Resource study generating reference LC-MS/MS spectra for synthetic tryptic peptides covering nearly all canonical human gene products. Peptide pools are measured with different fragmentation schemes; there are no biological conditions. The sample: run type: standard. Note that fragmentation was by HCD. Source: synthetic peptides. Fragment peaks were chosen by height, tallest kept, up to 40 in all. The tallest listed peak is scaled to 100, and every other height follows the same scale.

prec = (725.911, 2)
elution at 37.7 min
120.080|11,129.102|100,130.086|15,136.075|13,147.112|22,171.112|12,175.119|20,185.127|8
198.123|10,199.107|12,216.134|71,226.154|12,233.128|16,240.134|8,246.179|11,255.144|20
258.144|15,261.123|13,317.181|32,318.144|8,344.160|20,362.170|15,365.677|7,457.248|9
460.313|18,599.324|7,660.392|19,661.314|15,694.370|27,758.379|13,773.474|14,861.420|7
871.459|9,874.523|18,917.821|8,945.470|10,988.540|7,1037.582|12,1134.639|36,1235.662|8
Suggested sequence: SKTPYTIAETLVK [confident]
Formula: C66H111N15O21
Theoretical neutral mass: 1449.8079 Da
Cleavages seen: 9 of 12
What each peak is: [(129.102, "y1-H2O"), (130.086, "y1-NH3"), (136.075, "immonium Y"), (147.112, "y1"), (185.127, "internal IA"), (198.123, "b2-H2O"), (199.107, "b2-NH3"), (216.134, "b2"), (233.128, "internal PY-CO"), (246.179, "y2"), (261.123, "internal PY"), (317.181, "b3"), (344.160, "internal TPY-H2O"), (362.170, "internal TPY"), (460.313, "y4"), (660.392, "y6"), (661.314, "b6-NH3"), (773.474, "y7"), (874.523, "y8"), (1037.582, "y9"), (1134.639, "y10")]